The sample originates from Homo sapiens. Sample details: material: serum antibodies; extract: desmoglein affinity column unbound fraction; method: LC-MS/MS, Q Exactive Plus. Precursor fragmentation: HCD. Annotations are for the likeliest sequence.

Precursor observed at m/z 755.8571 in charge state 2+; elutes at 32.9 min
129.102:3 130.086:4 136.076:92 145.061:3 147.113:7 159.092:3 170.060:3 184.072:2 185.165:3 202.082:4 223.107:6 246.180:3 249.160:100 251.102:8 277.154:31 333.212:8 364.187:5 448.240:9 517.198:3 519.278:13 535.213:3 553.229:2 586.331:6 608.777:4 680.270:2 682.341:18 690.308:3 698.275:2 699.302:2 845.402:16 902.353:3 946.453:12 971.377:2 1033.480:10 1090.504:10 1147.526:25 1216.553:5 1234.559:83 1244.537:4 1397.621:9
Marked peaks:
249.160  a_2
136.076  imm(Y)
1234.559  y_12
277.154  b_2
1147.526  y_11
682.341  y_6
845.402  y_7
519.278  y_5
946.453  y_8
1033.480  y_9
1090.504  y_10
448.240  y_4
1397.621  y_13
333.212  y_3
251.102  internal-YS
147.113  y_1
223.107  internal-YS-CO
1216.553  y_12-H2O
364.187  b_3
608.777  y_12-H2O^2+
202.082  internal-SGG
130.086  y_1-NH3
690.308  y_13-H2O^2+
145.061  internal-SG
129.102  y_1-H2O
246.180  y_2
184.072  internal-SGG-H2O
Sequences that fit:
#1 IYSGGSTYYADSVK, probability 0.99
Mods: none
Theoretical neutral mass: 1509.6987 Da
Intensity explained: 93%
Bond coverage: 13 of 13
From protein: Immunoglobulin heavy variable 3-53 (IGHV3-53, P01767)
Protein positions: 70-83
Protein's organism: Homo sapiens
Residues whose order the peaks leave open: none